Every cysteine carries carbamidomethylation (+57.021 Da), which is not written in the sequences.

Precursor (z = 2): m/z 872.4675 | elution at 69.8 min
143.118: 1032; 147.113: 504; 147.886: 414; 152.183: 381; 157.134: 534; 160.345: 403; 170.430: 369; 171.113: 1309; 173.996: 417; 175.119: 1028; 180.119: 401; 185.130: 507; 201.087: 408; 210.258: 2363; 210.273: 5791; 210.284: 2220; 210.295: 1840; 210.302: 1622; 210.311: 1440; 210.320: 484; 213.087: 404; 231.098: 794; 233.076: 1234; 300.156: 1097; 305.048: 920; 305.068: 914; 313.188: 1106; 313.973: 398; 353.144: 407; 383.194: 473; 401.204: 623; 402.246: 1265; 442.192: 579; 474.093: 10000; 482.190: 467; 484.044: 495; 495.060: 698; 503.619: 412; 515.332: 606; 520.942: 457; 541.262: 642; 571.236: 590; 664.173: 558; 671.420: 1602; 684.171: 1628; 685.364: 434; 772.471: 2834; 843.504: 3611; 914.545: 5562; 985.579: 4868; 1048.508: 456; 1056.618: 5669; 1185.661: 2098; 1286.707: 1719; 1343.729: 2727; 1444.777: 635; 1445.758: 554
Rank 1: VAETGTEAAAATGVIGGIR (near certain)
Modifications: none; Precursor error: +2.4 ppm; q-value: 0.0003; Taxon: Mus musculus; Precursor neutral mass: 1742.920 Da; Order not fixed by the main ion series: V1-A2, G13-V14, G16-I18
Ion assignments: 175.119 y1, 402.246 y4, 515.332 y5, 671.420 y7, 772.471 y8, 843.504 y9, 914.545 y10, 985.579 y11, 1056.618 y12, 1185.661 y13, 1286.707 y14, 1343.729 y15, 1444.777 y16, 171.113 b2, 300.156 b3, 401.204 b4, 383.194 b4-18, 541.262 b6-18, 143.118 a2, 201.087 internal AE, 213.087 internal ET-18, 231.098 internal ET

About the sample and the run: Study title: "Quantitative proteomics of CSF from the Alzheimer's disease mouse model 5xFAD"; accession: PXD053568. Sampled organism(s): Mus musculus. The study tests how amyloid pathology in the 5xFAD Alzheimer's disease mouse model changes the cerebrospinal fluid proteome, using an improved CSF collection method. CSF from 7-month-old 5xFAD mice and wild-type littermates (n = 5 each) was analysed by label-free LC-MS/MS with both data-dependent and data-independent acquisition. Experimental condition: material: cerebrospinal fluid. Enzyme used for proteolysis: trypsin. Peptides were fragmented with HCD and the spectra were recorded on Q Exactive HF.